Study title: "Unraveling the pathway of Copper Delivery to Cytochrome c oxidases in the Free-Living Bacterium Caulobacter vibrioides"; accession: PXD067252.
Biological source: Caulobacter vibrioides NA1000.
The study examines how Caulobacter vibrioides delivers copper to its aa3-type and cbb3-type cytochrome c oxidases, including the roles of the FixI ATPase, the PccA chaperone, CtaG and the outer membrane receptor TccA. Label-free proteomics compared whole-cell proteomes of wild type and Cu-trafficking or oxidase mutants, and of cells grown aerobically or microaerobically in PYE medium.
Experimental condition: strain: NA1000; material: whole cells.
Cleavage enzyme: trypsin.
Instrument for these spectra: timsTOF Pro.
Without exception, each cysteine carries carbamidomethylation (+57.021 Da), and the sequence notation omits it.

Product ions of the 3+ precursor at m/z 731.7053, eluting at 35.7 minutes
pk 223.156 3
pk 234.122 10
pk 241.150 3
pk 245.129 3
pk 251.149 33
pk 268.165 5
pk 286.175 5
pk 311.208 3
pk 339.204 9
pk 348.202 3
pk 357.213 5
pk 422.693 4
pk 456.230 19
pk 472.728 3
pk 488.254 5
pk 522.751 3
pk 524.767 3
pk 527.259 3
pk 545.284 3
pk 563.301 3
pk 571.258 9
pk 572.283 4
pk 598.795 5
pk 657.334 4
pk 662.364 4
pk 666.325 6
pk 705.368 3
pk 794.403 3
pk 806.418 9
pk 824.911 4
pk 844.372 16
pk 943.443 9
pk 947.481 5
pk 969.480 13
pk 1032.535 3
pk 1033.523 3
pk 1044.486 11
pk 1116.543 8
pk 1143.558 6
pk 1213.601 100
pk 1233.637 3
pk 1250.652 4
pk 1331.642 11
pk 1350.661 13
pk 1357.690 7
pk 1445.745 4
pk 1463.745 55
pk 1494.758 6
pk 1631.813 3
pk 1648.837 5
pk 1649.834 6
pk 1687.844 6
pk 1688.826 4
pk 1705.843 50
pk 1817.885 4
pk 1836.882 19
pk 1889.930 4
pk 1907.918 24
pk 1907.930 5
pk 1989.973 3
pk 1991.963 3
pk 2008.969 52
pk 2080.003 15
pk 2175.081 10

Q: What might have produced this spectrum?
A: LATAMGPGHTIVTVLCDHGSR
Probability: 99%

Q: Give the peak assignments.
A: 2008.969 [y19], 1705.843 [y16], 1907.918 [y18], 456.230 [y4], 1836.882 [y17], 844.372 [y7], 2080.003 [y20], 1044.486 [y9], 339.204 [b4-18], 943.443 [y8], 571.258 [y5], 1357.690 [y12], 1687.844 [y16-18], 1143.558 [y10], 1494.758 [y13], 1649.834 [y15 iso1], 357.213 [b4], 268.165 [b3-18], 286.175 [b3], 488.254 [b5], 1648.837 [y15], 824.911 [y15^2], 1889.930 [y18-18], 422.693 [y7^2], 1250.652 [b13], 1688.826 [y16-17], 572.283 [y10^2], 1032.535 [b11-18], 1991.963 [y19-17], 522.751 [y9^2], 1631.813 [y15-17], 527.259 [b6-18]
Likely also present: LHPFYTGVTSWR [z=2] - 251.149 [b2], 348.202 [b3], 705.368 [y6], 806.418 [y7], 969.480 [y8], 1116.543 [y9], 1213.601 [y10], 1350.661 [y11]